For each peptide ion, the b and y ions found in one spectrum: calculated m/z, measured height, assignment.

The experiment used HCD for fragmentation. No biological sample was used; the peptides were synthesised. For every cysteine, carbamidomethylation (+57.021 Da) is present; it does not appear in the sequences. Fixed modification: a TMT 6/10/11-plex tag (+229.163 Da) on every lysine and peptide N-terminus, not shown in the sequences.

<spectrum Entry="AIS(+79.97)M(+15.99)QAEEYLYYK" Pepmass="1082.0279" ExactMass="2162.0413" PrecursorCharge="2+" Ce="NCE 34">
<productMz>301.207 376.276 414.291 539.339 581.290 702.402 728.325 815.486 856.384 927.421 978.550 1056.463 1107.592 1185.506 1236.635 1307.672 1435.731</productMz>
<i>95 100 74 94 4 74 2 35 4 3 31 4 21 5 13 18 7</i>
<annotation>"b(1)" "y(1)" "b(2)" "y(2)" "b(3)" "y(3)" "b(4)" "y(4)" "b(5)" "b(6)" "y(5)" "b(7)" "y(6)" "b(8)" "y(7)" "y(8)" "y(9)"</annotation>
</spectrum>

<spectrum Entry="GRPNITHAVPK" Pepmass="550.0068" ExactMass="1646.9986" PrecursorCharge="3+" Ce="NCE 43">
<productMz>237.168 287.192 327.698 376.276 384.240 390.750 434.764 443.293 473.328 503.293 538.812 572.397 588.346 643.434 654.388 767.473 780.493 868.520 1005.579 1076.616 1175.685</productMz>
<i>2 2 4 22 2 1 10 3 100 42 25 9 4 7 2 2 2 7 2 4 2</i>
<annotation>"y(2)^2" "b(1)" "b(4)^2" "y(1)" "b(5)^2" "y(5)^2" "b(6)^2" "b(2)" "y(2)" "b(7)^2" "b(8)^2" "y(3)" "b(9)^2" "y(4)" "b(4)" "b(5)" "y(5)" "b(6)" "b(7)" "b(8)" "b(9)"</annotation>
</spectrum>

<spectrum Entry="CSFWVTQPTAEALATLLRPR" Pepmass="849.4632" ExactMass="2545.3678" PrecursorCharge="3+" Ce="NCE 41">
<productMz>175.119 272.172 378.248 390.201 470.309 477.233 505.827 541.357 624.301 654.441 704.917 755.489 810.381 826.526 909.449 939.610 1010.497 1138.555 1408.827</productMz>
<i>14 19 6 23 3 32 7 4 100 4 8 5 87 9 41 6 14 11 6</i>
<annotation>"y(1)" "y(2)" "y(6)^2" "b(1)" "y(8)^2" "b(2)" "y(9)^2" "y(4)" "b(3)" "y(5)" "y(13)^2" "y(6)" "b(4)" "y(7)" "b(5)" "y(8)" "b(6)" "b(7)" "y(13)"</annotation>
</spectrum>

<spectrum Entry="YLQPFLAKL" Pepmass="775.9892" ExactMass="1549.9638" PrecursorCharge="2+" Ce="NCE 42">
<productMz>393.234 489.360 506.318 560.397 634.376 673.481 710.442 731.429 820.549 878.497 917.602 991.581 1045.661 1062.619 1158.745</productMz>
<i>100 20 49 22 40 11 1 2 5 8 25 4 2 3 2</i>
<annotation>"b(1)" "y(2)" "b(2)" "y(3)" "b(3)" "y(4)" "b(8)^2" "b(4)" "y(5)" "b(5)" "y(6)" "b(6)" "y(7)" "b(7)" "y(8)"</annotation>
</spectrum>

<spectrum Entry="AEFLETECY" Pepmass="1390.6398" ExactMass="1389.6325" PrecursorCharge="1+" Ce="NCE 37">
<productMz>301.207 342.112 430.250 577.318 690.402 819.445 920.493 1049.535</productMz>
<i>28 4 100 84 39 34 8 4</i>
<annotation>"b(1)" "y(2)" "b(2)" "b(3)" "b(4)" "b(5)" "b(6)" "b(7)"</annotation>
</spectrum>